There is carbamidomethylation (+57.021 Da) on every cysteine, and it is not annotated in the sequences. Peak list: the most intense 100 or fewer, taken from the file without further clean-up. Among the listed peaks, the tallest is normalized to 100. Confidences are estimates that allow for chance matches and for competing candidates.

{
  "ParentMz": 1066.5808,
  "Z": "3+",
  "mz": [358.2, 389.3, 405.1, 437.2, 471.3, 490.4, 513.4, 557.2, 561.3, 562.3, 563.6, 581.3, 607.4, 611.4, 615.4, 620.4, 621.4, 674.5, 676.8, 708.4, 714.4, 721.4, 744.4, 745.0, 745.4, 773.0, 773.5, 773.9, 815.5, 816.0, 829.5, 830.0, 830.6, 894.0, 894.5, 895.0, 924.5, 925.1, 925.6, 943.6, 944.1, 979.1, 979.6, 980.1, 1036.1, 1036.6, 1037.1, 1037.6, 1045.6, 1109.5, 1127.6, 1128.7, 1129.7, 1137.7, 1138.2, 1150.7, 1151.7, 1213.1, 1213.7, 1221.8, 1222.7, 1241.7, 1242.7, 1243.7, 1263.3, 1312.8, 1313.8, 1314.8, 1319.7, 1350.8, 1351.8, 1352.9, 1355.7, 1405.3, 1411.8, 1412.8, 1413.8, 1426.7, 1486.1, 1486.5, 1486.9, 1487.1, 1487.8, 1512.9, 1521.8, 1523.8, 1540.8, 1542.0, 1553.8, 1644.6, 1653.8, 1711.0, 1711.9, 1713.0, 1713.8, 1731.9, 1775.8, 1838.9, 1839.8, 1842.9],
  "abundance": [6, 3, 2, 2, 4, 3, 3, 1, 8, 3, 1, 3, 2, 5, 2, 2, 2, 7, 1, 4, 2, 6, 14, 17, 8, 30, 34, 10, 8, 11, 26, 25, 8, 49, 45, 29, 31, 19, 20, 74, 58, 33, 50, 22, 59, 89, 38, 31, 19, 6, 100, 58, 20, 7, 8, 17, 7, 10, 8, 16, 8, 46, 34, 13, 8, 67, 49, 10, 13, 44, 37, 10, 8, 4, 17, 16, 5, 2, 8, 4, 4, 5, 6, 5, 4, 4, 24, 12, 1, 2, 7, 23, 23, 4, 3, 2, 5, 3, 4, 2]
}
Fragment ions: 389.3 -> y3, 490.4 -> y4, 561.3 -> y5, 674.5 -> y6, 773.5 -> y7, 1127.6 -> y10, 1241.7 -> y11, 1312.8 -> y12, 1411.8 -> y13, 1540.8 -> y14, 1653.8 -> y15, 1711.0 -> y16, 1137.7 -> y21++, 1150.7 -> b12, 611.4 -> b13++, 1350.8 -> b14, 1487.8 -> b15, 744.4 -> b15++, 773.0 -> b16++, 829.5 -> b17++, 894.0 -> b18++, 943.6 -> b19++, 979.1 -> b20++, 1036.1 -> b21++, 1213.1 -> b24++, 1405.3 -> b28++, 1109.5 -> y10-H2O, 1523.8 -> y14-NH3, 721.4 -> b8-NH3, 924.5 -> y17++ or b10, 1221.8 -> b13 or y23-H2O++, 1128.7 -> y10 iso1, 1151.7 -> b12 iso1, 1242.7 -> y11 iso1, 1313.8 -> y12 iso1, 1351.8 -> b14 iso1, 1412.8 -> y13 iso1, 1711.9 -> y16 iso1
Potential peptides:
* RGPGLVTGADIIAEHGIEVANPEQVIATLTR [confident, 99%]
Error: +0.0 ppm
Explained intensity: 58%
Protein match: DNA-directed RNA polymerase subunit alpha (rpoA, A0A1E7YTV7)
Protein positions: 104-134
Precursor neutral mass: 3196.721 Da
Order not shown by the fragments: R1-D10, P22-Q24, L29-R31

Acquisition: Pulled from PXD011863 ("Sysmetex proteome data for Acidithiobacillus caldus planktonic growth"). Sampled organism(s): Acidithiobacillus caldus. Experimental condition: material: planktonic cells. Digest: trypsin. Instrument of acquisition: LTQ Orbitrap Elite. Fragments were measured at unit resolution, so match them within 0.5 m/z.